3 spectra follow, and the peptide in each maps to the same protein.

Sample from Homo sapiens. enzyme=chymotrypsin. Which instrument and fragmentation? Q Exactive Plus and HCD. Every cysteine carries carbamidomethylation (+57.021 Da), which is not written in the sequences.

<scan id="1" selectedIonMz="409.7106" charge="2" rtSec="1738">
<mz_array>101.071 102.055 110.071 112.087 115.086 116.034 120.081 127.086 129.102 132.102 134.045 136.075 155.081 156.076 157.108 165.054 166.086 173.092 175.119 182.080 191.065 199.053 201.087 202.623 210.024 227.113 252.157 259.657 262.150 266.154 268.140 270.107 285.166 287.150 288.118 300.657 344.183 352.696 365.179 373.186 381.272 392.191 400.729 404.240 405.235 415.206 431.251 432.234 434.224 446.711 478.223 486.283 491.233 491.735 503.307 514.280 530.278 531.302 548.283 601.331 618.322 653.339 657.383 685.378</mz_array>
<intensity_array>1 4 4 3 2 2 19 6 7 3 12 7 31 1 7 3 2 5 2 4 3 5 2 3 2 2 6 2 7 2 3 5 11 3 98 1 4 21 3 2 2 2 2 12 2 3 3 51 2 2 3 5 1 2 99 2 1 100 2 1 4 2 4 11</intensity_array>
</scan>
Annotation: 134.045: y1; 191.065: y2; 288.118: y3; 285.166: b2; 432.234: b3; 531.302: b4; 266.154: b4²⁺; 685.378: b6; 116.034: y1-H2O; 270.107: y3-H2O; 268.140: b2-NH3; 415.206: b3-NH3; 514.280: b4-NH3; 404.240: a3; 503.307: a4; 657.383: a6; 127.086: int. PG-CO; 155.081: int. PG; 101.071: immonium Q; 112.087: immonium R-NH3; 120.081: immonium F
Peptide: RQFVPGD
Estimated confidence: very strong

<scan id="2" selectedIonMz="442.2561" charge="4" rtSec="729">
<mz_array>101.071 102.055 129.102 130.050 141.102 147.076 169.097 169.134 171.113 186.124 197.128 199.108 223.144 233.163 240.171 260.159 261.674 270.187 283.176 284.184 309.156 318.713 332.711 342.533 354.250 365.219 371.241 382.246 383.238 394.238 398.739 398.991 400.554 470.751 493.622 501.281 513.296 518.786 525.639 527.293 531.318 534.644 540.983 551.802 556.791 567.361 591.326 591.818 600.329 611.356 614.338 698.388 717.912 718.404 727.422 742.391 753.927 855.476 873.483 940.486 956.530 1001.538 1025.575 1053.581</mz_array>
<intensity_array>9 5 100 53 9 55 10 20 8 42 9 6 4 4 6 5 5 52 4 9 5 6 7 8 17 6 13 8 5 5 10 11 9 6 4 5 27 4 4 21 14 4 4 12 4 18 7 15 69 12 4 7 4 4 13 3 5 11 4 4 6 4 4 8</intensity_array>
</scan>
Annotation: 147.076: y1; 260.159: y2; 365.219: y7²⁺; 873.483: y9; 1001.538: y10; 501.281: y10²⁺; 551.802: y11²⁺; 600.329: y12²⁺; 400.554: y12³⁺; 698.388: y14²⁺; 186.124: b2; 371.241: b4; 567.361: b6; 284.184: b6²⁺; 332.711: b7²⁺; 383.238: b8²⁺; 718.404: b15²⁺; 753.927: b16²⁺; 130.050: y1-NH3; 855.476: y9-H2O; 591.326: y12-H2O²⁺; 591.818: y12-NH3²⁺; 169.097: b2-NH3; 169.134: int. PV-CO; 171.113: int. PT-CO; 197.128: int. PV; 199.108: int. PT; 283.176: int. GKP; 382.246: int. GKPV; 101.071: immonium Q
Peptide: GKGKPVPTQGSRKGGALQ
Estimated confidence: very strong

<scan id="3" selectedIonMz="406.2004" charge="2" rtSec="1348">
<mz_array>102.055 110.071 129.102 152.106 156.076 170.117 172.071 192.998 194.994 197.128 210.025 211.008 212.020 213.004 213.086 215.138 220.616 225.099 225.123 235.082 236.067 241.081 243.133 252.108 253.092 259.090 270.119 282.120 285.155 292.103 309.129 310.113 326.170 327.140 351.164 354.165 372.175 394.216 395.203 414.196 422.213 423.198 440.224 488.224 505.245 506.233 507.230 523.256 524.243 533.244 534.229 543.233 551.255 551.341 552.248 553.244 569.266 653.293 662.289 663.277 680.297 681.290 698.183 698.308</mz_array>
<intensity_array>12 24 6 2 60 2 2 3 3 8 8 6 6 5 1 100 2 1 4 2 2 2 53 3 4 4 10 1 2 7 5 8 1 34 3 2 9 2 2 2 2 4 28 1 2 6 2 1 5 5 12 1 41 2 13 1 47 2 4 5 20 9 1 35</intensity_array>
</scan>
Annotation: 156.076: y1; 270.119: y2; 327.140: y3; 440.224: y4; 220.616: y4²⁺; 569.266: y5; 698.308: y6; 243.133: b2; 372.175: b3; 252.108: y2-H2O; 253.092: y2-NH3; 309.129: y3-H2O; 310.113: y3-NH3; 422.213: y4-H2O; 423.198: y4-NH3; 551.255: y5-H2O; 680.297: y6-H2O; 225.123: b2-H2O; 354.165: b3-H2O; 215.138: a2; 172.071: int. GN; 241.081: int. EE-H2O; 259.090: int. EE; 285.155: int. LGN; 414.196: int. ELGN; 102.055: immonium E; 110.071: immonium H
Peptide: LEELGNH
Estimated confidence: very strong

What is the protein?
2',3'-cyclic-nucleotide 3'-phosphodiesterase (CNP, P09543).

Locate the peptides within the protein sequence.
LEELGNH (210-216), RQFVPGD (224-230), GKGKPVPTQGSRKGGALQ (399-416).

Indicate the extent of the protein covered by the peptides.
Covered: 32 of 421 residues = 8%.